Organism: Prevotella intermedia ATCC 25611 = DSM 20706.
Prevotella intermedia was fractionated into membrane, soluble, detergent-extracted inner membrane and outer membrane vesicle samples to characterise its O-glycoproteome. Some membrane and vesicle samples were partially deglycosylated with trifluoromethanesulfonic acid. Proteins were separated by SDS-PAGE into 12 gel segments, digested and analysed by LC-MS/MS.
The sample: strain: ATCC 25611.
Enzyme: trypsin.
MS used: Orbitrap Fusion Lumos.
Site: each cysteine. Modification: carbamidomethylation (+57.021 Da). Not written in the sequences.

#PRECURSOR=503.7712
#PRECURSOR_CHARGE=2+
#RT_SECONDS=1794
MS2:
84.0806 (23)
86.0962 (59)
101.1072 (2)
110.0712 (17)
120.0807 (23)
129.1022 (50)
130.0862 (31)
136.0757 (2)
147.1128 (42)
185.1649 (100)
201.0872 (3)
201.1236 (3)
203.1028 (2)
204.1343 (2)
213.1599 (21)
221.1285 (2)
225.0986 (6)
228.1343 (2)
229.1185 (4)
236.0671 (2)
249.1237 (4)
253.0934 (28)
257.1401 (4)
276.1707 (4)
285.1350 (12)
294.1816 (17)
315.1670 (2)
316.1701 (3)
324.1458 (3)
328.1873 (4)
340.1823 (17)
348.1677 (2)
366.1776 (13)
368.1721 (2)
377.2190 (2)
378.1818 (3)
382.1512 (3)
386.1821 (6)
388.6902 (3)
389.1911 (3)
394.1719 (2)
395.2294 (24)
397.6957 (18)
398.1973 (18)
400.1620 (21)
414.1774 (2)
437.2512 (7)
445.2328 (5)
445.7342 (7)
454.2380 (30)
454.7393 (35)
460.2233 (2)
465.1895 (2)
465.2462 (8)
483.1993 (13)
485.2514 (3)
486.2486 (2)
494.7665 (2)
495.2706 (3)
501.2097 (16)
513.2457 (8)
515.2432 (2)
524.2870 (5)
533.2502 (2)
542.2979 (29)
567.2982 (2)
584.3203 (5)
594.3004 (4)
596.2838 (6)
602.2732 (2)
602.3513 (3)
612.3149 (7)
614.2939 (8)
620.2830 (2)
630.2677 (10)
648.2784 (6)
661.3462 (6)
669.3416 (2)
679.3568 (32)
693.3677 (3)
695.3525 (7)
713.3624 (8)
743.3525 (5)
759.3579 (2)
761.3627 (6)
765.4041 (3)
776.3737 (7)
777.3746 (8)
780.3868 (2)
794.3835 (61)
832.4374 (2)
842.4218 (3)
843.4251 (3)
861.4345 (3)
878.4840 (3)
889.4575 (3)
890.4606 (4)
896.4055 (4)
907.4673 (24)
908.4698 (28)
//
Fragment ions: 84.0806: immonium K-NH3; 86.0962: immonium L/I; 101.1072: immonium K; 110.0712: immonium H; 120.0807: immonium F; 129.1022: y1-H2O; 130.0862: y1-NH3; 147.1128: y1; 185.1649: a2; 201.1236: LN[+0.9840]-CO internal; 213.1599: b2; 221.1285: FT-CO internal; 225.0986: N[+0.9840]H-CO internal; 229.1185: LN[+0.9840] internal; 249.1237: FT internal; 253.0934: N[+0.9840]H internal; 257.1401: HF-CO internal; 276.1707: y2-H2O; 285.1350: HF internal; 294.1816: y2; 328.1873: b3; 340.1823: y5 2+; 366.1776: LN[+0.9840]H internal; 368.1721: HFT-H2O internal; 377.2190: y3-H2O; 386.1821: HFT internal; 388.6902: y6-H2O 2+; 395.2294: y3; 397.6957: y6 2+; 400.1620: N[+0.9840]HF internal; 437.2512: a4; 445.2328: y7-H2O 2+; 454.2380: y7 2+; 465.2462: b4; 494.7665: prec-H2O 2+; 501.2097: N[+0.9840]HFT internal; 513.2457: LN[+0.9840]HF internal; 524.2870: y4-H2O; 533.2502: HFTF internal; 542.2979: y4; 584.3203: a5; 594.3004: b5-H2O; 612.3149: b5; 661.3462: y5-H2O; 679.3568: y5; 695.3525: b6-H2O; 713.3624: b6; 776.3737: y6-H2O; 794.3835: y6; 842.4218: b7-H2O; 889.4575: y7-H2O; 907.4673: y7; 908.4698: y7 iso1
Best candidate: VLN[+0.9840]HFTFK
P(correct): 99%
Modified residues: deamidation on N3 | Elemental formula: C49H71N11O12 | Theoretical neutral mass: 1005.5284 Da | Precursor error: -0.5 ppm | Intensity explained: 80% | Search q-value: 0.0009 | Stretches of unproven order: none